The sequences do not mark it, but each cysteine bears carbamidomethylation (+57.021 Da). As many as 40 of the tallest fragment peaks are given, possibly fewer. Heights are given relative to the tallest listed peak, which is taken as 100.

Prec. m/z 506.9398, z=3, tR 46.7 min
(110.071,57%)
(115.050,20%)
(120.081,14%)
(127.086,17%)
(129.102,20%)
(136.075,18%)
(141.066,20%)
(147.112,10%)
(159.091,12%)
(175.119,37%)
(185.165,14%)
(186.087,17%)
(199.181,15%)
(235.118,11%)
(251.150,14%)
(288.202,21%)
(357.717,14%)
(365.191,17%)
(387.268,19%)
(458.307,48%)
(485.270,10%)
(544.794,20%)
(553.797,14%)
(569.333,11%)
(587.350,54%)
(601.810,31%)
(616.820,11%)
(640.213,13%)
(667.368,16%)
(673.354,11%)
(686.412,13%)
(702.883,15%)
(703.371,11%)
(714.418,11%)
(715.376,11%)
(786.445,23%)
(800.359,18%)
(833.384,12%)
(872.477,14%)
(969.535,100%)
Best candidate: GGANIHPGEVEAVLR
Certainty: very high, 99%
Intensity explained: 65%
Bond coverage: 11 of 14
From protein: 6-deoxyerythronolide-B synthase (RAM_03155, A0A9R0NR57)
Protein positions: 412-426
Neutral mass: 1517.798 Da
Order not fixed by the main ion series: N4-I5, G8-E9
Matched peaks:
y(9)+	969.535
imm. H	110.071
y(5)+	587.350
y(4)+	458.307
y(1)+	175.119
y(2)+	288.202
b(2)+	115.050
y(10)-H2O++	544.794
y(3)+	387.268
internal-NIH	365.191
b(3)+	186.087
y(12)++	667.368
y(13)++	702.883
y(10)++	553.797
internal-IH	251.150
y(8)+	872.477
y(6)+	686.412
b(9)+	833.384
y(5)-H2O+	569.333
internal-HP	235.118
y(9)++	485.270

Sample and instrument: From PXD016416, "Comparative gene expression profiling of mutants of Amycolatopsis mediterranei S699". Taxonomy: Amycolatopsis mediterranei S699. Conditions of this sample: material: cells. Protease for the digest: trypsin. The peptides were measured on Q Exactive.